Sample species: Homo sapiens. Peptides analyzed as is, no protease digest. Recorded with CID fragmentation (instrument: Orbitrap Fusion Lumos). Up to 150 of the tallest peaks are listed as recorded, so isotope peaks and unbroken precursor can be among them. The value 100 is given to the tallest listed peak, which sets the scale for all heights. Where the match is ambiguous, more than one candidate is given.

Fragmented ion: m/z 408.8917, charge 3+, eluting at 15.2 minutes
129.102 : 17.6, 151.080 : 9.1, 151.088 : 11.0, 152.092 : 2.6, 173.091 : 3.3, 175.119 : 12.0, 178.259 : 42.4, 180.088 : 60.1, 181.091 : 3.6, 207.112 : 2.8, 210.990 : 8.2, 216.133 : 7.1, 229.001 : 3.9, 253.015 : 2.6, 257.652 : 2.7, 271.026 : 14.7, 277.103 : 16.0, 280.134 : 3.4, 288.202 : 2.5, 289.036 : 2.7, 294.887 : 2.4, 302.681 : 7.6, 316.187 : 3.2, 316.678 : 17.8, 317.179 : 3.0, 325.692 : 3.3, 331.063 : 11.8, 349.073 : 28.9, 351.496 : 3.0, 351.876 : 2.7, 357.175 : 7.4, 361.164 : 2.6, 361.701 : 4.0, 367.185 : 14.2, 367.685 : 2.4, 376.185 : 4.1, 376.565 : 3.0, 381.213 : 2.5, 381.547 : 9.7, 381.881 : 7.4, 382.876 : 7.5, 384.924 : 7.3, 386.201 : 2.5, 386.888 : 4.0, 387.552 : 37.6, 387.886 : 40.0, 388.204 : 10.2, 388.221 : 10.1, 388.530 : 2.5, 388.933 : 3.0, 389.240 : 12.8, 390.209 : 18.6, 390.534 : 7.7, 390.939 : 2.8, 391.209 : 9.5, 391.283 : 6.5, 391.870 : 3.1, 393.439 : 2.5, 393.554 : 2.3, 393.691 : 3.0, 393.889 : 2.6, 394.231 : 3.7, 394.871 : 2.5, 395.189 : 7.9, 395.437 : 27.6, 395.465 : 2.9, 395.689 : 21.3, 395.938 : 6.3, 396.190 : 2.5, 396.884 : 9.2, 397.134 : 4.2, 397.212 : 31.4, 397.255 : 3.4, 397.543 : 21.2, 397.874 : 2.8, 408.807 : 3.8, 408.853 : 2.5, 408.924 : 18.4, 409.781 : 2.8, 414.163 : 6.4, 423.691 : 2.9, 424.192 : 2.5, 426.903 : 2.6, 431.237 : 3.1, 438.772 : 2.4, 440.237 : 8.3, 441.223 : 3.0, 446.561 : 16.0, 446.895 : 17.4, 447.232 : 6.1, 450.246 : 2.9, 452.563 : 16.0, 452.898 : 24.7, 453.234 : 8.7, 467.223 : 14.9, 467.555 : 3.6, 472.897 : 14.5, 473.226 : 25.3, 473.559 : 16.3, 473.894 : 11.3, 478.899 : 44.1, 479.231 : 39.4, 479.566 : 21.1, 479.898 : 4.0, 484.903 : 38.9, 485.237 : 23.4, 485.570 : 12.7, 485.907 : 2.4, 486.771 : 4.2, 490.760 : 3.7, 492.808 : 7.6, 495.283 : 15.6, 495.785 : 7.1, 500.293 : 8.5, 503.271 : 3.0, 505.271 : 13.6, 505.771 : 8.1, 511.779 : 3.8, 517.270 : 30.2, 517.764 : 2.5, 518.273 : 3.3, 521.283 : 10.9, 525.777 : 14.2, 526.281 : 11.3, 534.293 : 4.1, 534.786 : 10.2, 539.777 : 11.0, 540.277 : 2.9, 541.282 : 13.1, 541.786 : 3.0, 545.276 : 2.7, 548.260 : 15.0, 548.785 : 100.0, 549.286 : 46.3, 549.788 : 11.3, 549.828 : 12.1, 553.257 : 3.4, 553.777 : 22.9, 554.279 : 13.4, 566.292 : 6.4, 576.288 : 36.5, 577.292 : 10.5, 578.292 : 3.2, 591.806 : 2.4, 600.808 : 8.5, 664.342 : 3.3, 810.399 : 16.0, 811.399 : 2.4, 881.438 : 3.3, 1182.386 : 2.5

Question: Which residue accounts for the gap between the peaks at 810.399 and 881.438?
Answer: A gap of 71.039 fits alanine (A), residue mass 71.037.

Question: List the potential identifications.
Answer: KSKAPHWTNR [high]

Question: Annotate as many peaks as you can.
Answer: y1+ 175.119 | b2+ 216.133 | y4-NH3++ 280.134 | b6-H2O++ 316.187 | b6-NH3++ 316.678 | b6-NH3++ 13C 317.179 | y5++ 357.175 | y3+ 390.209 | y3+ 13C 391.209 | b4-H2O+ 397.255 | y7++ 441.223 | y8++ 505.271 | y8++ 13C 505.771 | b9++ 525.777 | b9++ 13C 526.281 | y9-H2O++ 539.777 | y9-H2O++ 13C 540.277 | y9++ 548.785 | y9++ 13C 549.286 | y9++ 13C2 549.788 | y4+ 576.288 | y4+ 13C 577.292 | y4+ 13C2 578.292 | y6+ 810.399 | y6+ 13C 811.399 | y7+ 881.438